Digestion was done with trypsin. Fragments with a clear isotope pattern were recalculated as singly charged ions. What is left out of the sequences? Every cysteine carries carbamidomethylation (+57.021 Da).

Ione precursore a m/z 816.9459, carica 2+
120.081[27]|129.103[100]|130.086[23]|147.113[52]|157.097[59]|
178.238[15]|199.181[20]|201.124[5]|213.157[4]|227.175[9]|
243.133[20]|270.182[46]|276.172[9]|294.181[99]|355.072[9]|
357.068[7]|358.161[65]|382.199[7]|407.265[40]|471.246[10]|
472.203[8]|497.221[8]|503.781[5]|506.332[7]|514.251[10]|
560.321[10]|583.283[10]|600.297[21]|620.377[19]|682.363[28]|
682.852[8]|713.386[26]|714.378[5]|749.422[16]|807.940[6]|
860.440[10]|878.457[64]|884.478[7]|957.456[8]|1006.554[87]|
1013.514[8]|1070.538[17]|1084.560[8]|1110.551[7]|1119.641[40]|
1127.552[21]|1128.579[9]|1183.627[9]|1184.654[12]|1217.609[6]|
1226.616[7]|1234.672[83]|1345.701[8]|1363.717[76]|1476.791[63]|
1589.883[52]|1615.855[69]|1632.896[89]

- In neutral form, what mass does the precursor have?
  From (m/z − 1.00728) × 2 we get 1631.877 Da.

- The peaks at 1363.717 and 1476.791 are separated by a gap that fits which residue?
  The difference is 113.074, which corresponds to leucine or isoleucine (L/I), residue mass 113.084.

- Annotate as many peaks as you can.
  147.11 y1 | 294.18 y2 | 407.27 y3 | 506.33 y4 | 620.38 y5 | 749.42 y6 | 878.46 y7 | 1006.55 y8 | 503.78 y8++ | 1119.64 y9 | 560.32 y9++ | 1234.67 y10 | 1363.72 y11 | 682.36 y11++ | 1476.79 y12 | 157.10 b1 | 270.18 b2 | 514.25 b4 | 884.48 b7 | 1013.51 b8 | 1127.55 b9 | 1226.62 b10 | 130.09 y1-NH3 | 276.17 y2-H2O | 860.44 y7-H2O | 1345.70 y11-H2O | 129.10 a1 | 807.94 parent-H2O++ | 243.13 int IE | 358.16 int IED | 471.25 int IEDL | 472.20 int EENV | 120.08 immonium F

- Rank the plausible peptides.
  1. [Carbamyl]-IIEDLKEENVLFK (strong, 85%)

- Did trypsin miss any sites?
  Missed cleavages: 1; C-terminal to K6.

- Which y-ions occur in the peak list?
  y1, y2, y3, y4, y5, y6, y7, y8, y9, y10, y11 and y12.

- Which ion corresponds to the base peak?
  The m/z 129.103 peak is a1, meaning the first residue (I), charge 1+, minus CO.